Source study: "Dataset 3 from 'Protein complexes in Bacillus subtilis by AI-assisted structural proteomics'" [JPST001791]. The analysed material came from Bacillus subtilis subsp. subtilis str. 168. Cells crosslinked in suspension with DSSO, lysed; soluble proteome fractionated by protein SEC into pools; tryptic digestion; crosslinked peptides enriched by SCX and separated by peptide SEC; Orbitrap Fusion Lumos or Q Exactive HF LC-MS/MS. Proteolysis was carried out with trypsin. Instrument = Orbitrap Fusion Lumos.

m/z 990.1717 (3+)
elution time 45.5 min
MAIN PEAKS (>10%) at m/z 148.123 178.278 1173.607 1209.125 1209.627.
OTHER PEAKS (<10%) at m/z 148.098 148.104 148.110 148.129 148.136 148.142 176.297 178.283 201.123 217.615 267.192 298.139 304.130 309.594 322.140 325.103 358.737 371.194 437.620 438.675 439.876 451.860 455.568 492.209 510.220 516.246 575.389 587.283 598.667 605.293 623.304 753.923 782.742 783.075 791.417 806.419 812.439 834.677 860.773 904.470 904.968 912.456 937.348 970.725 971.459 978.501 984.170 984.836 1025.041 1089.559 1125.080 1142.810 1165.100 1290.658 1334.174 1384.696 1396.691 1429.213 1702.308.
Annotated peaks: 753.923 (y13^2+), 904.470 (y16^2+), 1025.041 (y18^2+), 1089.559 (y19^2+), 1125.080 (y20^2+), 1173.607 (y21^2+), 1209.125 (y22^2+), 1290.658 (y23^2+), 1334.174 (y24^2+), 1384.696 (y25^2+), 201.123 (b2), 623.304 (b6), 1165.100 (y21-NH3^2+), 371.194 (b4-H2O), 605.293 (b6-H2O), 984.170 (precursor-H2O^3+), 298.139 (int(PAE)), 304.130 (int(SYA-H2O)), 322.140 (int(SYA)), 904.968 (y16^2+ isotope), 1209.627 (y22^2+ isotope)
What it could be:
* ISTSYAPAEIQGEDGTIVIDTIHRPER (90%)
Formula: C128H206N36O45
Matched intensity: 59%
Bond coverage: 10 of 26
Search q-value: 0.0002
Protein's organism: Bacillus subtilis
Precursor neutral mass: 2967.493 Da